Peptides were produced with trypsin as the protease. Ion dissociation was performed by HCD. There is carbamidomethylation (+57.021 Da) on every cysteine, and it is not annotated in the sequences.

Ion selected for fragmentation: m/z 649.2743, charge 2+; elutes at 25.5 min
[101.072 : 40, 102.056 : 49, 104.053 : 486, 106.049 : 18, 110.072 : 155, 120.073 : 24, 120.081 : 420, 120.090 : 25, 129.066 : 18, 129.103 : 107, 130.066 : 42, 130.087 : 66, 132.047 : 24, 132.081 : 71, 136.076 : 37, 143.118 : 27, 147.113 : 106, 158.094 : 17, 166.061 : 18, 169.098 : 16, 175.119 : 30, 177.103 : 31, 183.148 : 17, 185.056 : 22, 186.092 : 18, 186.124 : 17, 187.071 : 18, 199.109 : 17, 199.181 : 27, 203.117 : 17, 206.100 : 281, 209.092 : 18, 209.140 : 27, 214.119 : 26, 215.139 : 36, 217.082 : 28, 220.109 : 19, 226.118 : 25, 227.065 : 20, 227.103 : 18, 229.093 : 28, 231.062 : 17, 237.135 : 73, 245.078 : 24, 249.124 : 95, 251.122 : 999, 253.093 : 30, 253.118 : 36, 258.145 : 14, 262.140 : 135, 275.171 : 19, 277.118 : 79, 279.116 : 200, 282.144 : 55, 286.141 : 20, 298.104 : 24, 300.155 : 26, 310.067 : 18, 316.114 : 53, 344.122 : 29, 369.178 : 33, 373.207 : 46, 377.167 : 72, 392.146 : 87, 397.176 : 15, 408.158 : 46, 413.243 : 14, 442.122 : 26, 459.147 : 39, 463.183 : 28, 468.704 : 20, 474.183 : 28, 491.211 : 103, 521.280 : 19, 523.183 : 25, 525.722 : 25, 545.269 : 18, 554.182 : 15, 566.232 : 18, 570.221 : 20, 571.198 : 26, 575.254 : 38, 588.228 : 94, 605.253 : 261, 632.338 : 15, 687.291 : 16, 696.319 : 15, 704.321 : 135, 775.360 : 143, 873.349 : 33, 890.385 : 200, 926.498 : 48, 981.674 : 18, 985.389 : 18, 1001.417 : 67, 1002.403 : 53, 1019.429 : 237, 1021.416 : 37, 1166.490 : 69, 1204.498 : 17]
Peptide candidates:
1. MFEDAVNNDDK (prob. 99%)
Modifications: none | Elemental formula: C53H80N14O22S | Theoretical neutral mass: 1296.5292 Da | Intensity explained: 71% | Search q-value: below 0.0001 | Order not fixed by the main ion series: none
Assignments:
- E immonium, 102.06
- M immonium, 104.05
- F immonium, 120.08
- y1-H2O, 129.10
- y1-NH3, 130.09
- y1, 147.11
- int VN-CO, 186.12
- int DA, 187.07
- int VN, 214.12
- int ED-CO, 217.08
- int ED-H2O, 227.07
- int NN, 229.09
- int DD, 231.06
- int ED, 245.08
- int FE-CO, 249.12
- a2, 251.12
- y2, 262.14
- int FE, 277.12
- b2, 279.12
- int DAV, 286.14
- int EDA-H2O, 298.10
- int EDA, 316.11
- int NND, 344.12
- y3, 377.17
- int FED, 392.15
- b3, 408.16
- int NNDD, 459.15
- int FEDA, 463.18
- y4-NH3, 474.18
- y4, 491.21
- b4, 523.18
- y5-NH3, 588.23
- y5, 605.25
- y6-NH3, 687.29
- y6, 704.32
- y7, 775.36
- y8, 890.39
- y9-H2O, 1001.42
- y9-NH3, 1002.40
- y9, 1019.43
- y10, 1166.49